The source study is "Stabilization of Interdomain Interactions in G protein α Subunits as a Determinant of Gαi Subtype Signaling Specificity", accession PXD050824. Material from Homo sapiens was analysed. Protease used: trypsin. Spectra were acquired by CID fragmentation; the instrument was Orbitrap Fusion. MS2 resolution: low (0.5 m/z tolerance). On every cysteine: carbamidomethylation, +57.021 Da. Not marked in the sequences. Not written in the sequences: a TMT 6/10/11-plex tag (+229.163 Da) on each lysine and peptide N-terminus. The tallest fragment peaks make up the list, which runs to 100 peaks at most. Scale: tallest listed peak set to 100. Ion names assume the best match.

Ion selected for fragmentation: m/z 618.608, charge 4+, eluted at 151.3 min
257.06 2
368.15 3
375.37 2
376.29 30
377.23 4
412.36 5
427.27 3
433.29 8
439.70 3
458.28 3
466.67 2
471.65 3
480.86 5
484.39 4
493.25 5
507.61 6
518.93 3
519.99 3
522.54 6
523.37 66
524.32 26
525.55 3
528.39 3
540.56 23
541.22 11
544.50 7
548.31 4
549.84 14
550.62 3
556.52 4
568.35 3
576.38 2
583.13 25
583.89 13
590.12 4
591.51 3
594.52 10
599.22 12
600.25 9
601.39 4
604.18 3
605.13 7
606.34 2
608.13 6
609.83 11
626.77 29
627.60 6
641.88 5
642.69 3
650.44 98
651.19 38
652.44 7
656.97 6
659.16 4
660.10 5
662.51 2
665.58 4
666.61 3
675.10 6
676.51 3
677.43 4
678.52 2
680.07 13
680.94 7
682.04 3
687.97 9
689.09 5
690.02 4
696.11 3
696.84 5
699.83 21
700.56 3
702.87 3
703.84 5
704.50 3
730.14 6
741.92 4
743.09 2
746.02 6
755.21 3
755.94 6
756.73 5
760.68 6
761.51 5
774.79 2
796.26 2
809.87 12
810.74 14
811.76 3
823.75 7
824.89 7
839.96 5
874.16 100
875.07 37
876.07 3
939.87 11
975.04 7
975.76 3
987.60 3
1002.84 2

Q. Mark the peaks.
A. 376.29 y(1), 377.23 y(1) iso1, 523.37 y(2), 524.32 y(2) iso1, 594.52 y(3), 809.87 b(13)^2, 874.16 b(14)^2, 939.87 b(15)^2

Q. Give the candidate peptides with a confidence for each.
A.
1. ITLDAQDVLAHLVQMAFK (prob. 0.95)

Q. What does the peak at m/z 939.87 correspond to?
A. m/z 939.87 is identified as b(15)^2, representing the first 15 residues (ITLDAQDVLAHLVQM), charge 2+.

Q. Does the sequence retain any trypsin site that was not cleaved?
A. The peptide contains none.

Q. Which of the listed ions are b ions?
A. b13, b14 and b15.